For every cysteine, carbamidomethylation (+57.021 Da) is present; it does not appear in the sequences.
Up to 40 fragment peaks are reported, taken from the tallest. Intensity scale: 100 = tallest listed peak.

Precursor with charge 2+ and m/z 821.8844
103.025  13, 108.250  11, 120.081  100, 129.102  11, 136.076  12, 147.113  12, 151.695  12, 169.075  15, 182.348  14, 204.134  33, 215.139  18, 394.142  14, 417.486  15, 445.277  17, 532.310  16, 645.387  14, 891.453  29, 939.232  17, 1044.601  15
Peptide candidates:
#1 NPFDFMDMISLQGK [0.90]
Theoretical neutral mass: 1641.7531 Da; Matched intensity: 63%; Cleavages seen: 6 of 13; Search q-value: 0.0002; Protein match: Ribonucleoside-diphosphate reductase small chain (RNR2, O15910); Residues: 292-305; Stretches of unproven order: N1-M6, D7-M8, L11-Q12
Interpreted peaks: 120.081 -> imm. F; 129.102 -> y1-H2O; 147.113 -> y1; 204.134 -> y2; 394.142 -> int DFM; 445.277 -> y4; 532.310 -> y5; 645.387 -> y6; 891.453 -> y8

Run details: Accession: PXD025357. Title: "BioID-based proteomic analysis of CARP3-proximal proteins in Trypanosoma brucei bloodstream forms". The origin of the sample is Trypanosoma brucei. BioID streptavidin enrichment; short SDS-PAGE single band, reduction, alkylation, in-gel trypsin digest; nanoLC C18 108 min gradient on Q Exactive, positive mode, top-12 data-dependent HCD. Recorded for this sample: material: cells; time: bloodstream form. The digest was prepared with trypsin. MS instrument: Q Exactive. Multiply charged fragments may be listed at their singly charged m/z, since the data were charge-deconvoluted.